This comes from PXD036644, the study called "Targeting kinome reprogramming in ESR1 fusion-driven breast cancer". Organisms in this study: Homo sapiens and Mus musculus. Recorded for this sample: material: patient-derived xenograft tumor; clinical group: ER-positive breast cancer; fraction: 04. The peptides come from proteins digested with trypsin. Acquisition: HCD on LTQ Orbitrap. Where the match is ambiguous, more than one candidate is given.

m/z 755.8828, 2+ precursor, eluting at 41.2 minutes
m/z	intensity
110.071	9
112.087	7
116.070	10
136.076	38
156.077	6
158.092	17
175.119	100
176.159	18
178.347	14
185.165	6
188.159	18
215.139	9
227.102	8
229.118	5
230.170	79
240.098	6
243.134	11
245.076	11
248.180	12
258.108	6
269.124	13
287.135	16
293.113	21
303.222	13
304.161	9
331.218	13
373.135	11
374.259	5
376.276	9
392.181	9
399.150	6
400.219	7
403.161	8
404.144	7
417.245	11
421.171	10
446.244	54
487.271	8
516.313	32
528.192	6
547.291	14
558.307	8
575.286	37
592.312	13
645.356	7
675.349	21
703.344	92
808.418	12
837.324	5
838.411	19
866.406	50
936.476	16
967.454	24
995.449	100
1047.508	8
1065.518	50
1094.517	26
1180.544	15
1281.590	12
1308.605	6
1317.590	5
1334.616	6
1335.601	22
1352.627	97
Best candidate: [TMT6plex]-TDEQYEVIER
Certainty: 0.99
Chemical formula: C62[13C]4H104N15[15N]O24
Precursor mass error: -0.2 ppm
Matched intensity: 75%
Species: Homo sapiens
Cleavage: one end was not made by the enzyme
Residues whose order the peaks leave open: none
What each peak is:
110.071	9	none
112.087	7	imm(R-NH3)
116.070	10	none
136.076	38	imm(Y)
156.077	6	none
158.092	17	y1-NH3
175.119	100	y1
176.159	18	none
178.347	14	none
185.165	6	none
188.159	18	none
215.139	9	internal IE-CO
227.102	8	none
229.118	5	internal EV
230.170	79	cleaved tag
240.098	6	internal EQ-H2O
243.134	11	internal IE
245.076	11	internal DE
248.180	12	none
258.108	6	internal EQ
269.124	13	none
287.135	16	y2-NH3
293.113	21	internal YE
303.222	13	a1
304.161	9	y2
331.218	13	b1
373.135	11	internal DEQ
374.259	5	none
376.276	9	none
392.181	9	internal YEV
399.150	6	none
400.219	7	y3-NH3
403.161	8	internal EQY-H2O
404.144	7	none
417.245	11	y3
421.171	10	internal EQY
446.244	54	b2
487.271	8	none
516.313	32	y4
528.192	6	none
547.291	14	a3
558.307	8	none
575.286	37	b3
592.312	13	none
645.356	7	y5
675.349	21	a4
703.344	92	b4
808.418	12	y6
837.324	5	none
838.411	19	a5
866.406	50	b5
936.476	16	y7
967.454	24	a6
995.449	100	b6
1047.508	8	y8-H2O
1065.518	50	y8
1094.517	26	b7
1180.544	15	y9
1281.590	12	none
1308.605	6	none
1317.590	5	none
1334.616	6	none
1335.601	22	none
1352.627	97	none